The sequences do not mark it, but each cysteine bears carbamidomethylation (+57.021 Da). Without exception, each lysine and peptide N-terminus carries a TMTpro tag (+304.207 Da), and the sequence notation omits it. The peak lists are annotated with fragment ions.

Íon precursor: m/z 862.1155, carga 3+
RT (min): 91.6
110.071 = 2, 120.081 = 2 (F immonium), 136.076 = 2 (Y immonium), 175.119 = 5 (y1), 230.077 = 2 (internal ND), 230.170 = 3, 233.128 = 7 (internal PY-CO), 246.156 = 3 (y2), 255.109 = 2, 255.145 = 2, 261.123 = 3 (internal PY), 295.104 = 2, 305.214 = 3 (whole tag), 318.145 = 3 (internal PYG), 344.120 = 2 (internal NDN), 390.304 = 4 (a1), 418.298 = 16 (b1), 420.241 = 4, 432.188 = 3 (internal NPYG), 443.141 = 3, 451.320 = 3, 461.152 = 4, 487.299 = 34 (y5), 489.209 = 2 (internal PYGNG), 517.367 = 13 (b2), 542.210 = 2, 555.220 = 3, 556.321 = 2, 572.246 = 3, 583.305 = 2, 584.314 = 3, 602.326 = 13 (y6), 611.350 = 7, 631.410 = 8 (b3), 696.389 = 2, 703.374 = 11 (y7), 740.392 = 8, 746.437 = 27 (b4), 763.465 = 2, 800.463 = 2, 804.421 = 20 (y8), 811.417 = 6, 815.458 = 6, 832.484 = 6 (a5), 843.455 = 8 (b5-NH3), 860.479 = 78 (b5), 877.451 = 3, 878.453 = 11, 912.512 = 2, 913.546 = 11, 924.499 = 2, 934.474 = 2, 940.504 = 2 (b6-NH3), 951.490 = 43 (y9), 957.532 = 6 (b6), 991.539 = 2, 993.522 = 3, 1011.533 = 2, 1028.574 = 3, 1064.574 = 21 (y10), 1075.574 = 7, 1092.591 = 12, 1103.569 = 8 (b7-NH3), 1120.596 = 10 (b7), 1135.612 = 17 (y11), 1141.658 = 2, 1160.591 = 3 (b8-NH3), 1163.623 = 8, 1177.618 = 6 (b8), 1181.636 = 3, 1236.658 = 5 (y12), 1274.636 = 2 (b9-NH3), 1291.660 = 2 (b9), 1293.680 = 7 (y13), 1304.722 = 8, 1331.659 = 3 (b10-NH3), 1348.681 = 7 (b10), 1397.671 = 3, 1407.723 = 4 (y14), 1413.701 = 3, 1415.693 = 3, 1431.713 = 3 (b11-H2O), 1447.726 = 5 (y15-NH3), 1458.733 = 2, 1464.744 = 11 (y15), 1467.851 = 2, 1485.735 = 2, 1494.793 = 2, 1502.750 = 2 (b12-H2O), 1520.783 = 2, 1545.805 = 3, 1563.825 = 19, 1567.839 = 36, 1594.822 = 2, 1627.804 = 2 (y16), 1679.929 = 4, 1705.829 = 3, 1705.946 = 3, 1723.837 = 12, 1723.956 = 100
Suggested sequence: IVNDNPYGNGTAIFTTN(+0.98)GAIAR - 99%
Modified residues: deamidation on N17
Molecular formula: C107[13C]7H179N29[15N]2O37
Monoisotopic mass: 2583.3254 Da
Mass error: -0.3 ppm
Backbone bonds with an ion: 19 of 21
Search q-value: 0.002
Source protein: Methylmalonate-semialdehyde/malonate-semialdehyde dehydrogenase [acylating], mitochondrial (Aldh6a1, Q02253)
Organism: Rattus norvegicus
Residues whose order the peaks leave open: G18-I20

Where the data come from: Origin (species): Rattus norvegicus. Experimental condition: material: hippocampus; time: young adult (8 weeks old at start); tmt mix: ethanol gavage and water gavage rats; fraction: 1. Peptides were generated by digestion with trypsin. Instrument | Q Exactive HF.